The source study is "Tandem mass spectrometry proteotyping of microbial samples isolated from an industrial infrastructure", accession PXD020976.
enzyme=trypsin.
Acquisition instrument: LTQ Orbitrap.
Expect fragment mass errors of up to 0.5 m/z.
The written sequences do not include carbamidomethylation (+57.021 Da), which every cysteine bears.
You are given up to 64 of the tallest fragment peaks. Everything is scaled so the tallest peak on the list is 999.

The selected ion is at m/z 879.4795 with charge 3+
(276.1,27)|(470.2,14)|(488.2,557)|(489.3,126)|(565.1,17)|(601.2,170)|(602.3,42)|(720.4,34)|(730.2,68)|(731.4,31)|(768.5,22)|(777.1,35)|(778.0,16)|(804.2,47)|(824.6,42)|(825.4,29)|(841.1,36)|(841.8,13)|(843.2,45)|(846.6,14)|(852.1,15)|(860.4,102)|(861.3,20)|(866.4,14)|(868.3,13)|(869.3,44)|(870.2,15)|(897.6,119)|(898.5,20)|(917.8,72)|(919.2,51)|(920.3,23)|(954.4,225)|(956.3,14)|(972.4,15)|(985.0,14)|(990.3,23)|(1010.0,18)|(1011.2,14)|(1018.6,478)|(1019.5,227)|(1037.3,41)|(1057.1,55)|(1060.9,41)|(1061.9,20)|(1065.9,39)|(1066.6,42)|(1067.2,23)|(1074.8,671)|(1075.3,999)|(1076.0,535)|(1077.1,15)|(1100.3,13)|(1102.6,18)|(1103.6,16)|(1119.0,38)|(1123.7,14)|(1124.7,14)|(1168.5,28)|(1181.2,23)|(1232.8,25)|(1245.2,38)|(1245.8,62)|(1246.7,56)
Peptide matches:
  IAAGEM[Oxidation]LGKDQPVILQLLEIPDEK [90%]
Theoretical neutral mass: 2635.4143 Da; Precursor error: +0.9 ppm; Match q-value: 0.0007; Protein match: Malate dehydrogenase (mdh, B2U705); Residues the ladder does not order: I1-I14, P21-D22
Peak identities: y2 276.1; y4 488.2; y4 isotope 489.3; y5 601.2; y5 isotope 602.3; b14^2+ 720.4; y6 730.2; b15^2+ 777.1; b16^2+ 841.1; y7 843.2; b17^2+ 897.6; b18^2+ 954.4; b19^2+ 1018.6; b20^2+ 1075.3; b22^2+ 1181.2; b23^2+ 1245.8